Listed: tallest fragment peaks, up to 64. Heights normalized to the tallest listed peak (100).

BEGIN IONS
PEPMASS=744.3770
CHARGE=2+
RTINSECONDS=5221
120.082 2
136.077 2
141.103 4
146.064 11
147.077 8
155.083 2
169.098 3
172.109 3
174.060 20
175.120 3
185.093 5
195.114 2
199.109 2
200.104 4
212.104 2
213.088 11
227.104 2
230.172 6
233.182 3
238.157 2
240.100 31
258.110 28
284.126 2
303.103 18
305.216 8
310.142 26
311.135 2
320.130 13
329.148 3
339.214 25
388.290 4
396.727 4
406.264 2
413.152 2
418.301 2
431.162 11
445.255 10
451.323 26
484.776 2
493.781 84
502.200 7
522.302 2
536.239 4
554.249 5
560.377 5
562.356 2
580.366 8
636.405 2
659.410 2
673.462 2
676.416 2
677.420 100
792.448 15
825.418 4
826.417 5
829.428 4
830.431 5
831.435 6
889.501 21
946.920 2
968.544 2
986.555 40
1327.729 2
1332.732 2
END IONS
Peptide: (ac)-MEQAPPDPEK(tmtpro)
Confidence: very high, 99%
Other contenders: none
Molecular formula: C58[13C]7H103N13[15N]2O22S
Error: +6.5 ppm
Bond coverage: 9 of 9
Protein match: Sorting nexin-4 (Snx4, Q91YJ2)
Location: 1-10
Species: Mus musculus
Measured neutral mass: 1486.739 Da
Assigned peaks:
y3: 677.420
y6++: 493.781
y6: 986.555
internal EQ-H2O: 240.100
internal EQ: 258.110
internal PPD: 310.142
y1: 451.323
y5: 889.501
b1: 174.060
b2: 303.103
y4: 792.448
internal PD: 213.088
b3: 431.162
a1: 146.064
y5++: 445.255
y2: 580.366
tag ion: 305.216
b4: 502.200
internal PD-CO: 185.093
internal AP-CO: 141.103
internal PPDPE: 536.239
internal QA: 200.104
internal QA-CO: 172.109
internal EQA: 329.148
internal AP: 169.098
internal PP: 195.114
internal EQA-H2O: 311.135
y3-H2O: 659.410
y2-H2O: 562.356
internal PE: 227.104
y6-H2O: 968.544
b3-H2O: 413.152
y6-H2O++: 484.776
internal PE-CO: 199.109

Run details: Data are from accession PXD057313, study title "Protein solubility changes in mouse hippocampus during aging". Source organism: Mus musculus. Sample conditions: run type: fraction series; material: hippocampus; fraction: 7. Peptides were generated by digestion with trypsin. The instrument was Orbitrap Exploris 480, and the fragmentation method was HCD.